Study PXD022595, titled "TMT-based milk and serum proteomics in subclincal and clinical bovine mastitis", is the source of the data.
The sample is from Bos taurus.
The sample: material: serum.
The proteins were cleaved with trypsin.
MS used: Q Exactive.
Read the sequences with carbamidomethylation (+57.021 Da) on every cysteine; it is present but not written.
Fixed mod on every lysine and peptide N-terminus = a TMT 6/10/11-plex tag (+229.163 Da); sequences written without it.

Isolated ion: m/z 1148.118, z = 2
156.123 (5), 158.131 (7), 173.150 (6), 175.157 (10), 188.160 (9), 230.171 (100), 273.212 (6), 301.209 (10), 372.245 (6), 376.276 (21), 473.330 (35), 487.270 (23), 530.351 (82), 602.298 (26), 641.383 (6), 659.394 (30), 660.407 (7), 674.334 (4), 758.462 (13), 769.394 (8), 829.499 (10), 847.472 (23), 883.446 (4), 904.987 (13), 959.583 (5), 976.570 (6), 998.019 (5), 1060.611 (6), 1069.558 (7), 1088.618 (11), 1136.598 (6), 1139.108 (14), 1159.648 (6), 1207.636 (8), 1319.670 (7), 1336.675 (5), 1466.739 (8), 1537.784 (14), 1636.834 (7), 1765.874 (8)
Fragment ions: 230.17 intact tag, 530.35 y3, 473.33 y2, 659.39 y4, 602.30 b4, 487.27 b3, 847.47 y11^2+, 376.28 y1, 1139.11 precursor-H2O^2+, 1537.78 b10, 758.46 y5, 904.99 y12^2+, 301.21 b1, 829.50 y6, 769.39 b10^2+, 1207.64 y9, 1466.74 b9, 1765.87 b12, 1636.83 b11, 1319.67 b8, 641.38 y4-H2O, 1136.60 y8, 1159.65 b7, 976.57 y7, 372.25 b2, 273.21 a1, 1336.68 y10, 998.02 y14^2+, 883.45 b12^2+
Peptide call: AADDKEACFAVEGPK (0.99)
Molecular formula: C92[13C]12H166N21[15N]3O31S
Calculated mass: 2294.2185 Da
Explained intensity: 87%
Protein match: Albumin (ALB, P02769)
Neutral mass: 2294.221 Da
Termini: one end was not made by the enzyme